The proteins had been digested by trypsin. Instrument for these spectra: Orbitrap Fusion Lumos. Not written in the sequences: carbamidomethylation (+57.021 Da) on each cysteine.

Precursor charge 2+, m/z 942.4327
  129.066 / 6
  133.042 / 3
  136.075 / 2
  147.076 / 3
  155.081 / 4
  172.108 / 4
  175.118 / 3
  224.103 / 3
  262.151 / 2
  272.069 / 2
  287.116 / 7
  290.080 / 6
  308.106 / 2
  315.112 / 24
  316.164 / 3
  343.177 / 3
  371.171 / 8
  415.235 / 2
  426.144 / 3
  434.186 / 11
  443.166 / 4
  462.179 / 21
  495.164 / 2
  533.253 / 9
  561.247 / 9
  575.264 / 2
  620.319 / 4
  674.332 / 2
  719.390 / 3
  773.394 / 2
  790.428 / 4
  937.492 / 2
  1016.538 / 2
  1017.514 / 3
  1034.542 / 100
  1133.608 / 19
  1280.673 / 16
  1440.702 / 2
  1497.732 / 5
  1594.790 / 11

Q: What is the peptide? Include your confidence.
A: {"ECPGCFVPFAVCVVSR": "almost certain, 99%"}

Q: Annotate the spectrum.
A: 133.042 C(cam) immonium, 155.081 int. PG, 175.118 y1, 262.151 y2, 272.069 b2-H2O, 290.080 b2, 308.106 int. CF, 315.112 int. CPG, 316.164 int. PFA, 415.235 int. VPFA, 426.144 b4-H2O, 462.179 int. PGCF, 561.247 int. PGCFV, 575.264 int. PFAVC, 620.319 y5, 674.332 int. PFAVCV, 719.390 y6, 773.394 y7-NH3, 790.428 y7, 937.492 y8, 1016.538 y9-H2O, 1017.514 y9-NH3, 1034.542 y9, 1133.608 y10, 1280.673 y11, 1440.702 y12, 1497.732 y13, 1594.790 y14

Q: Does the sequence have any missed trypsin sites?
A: No site was missed.

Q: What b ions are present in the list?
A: b2.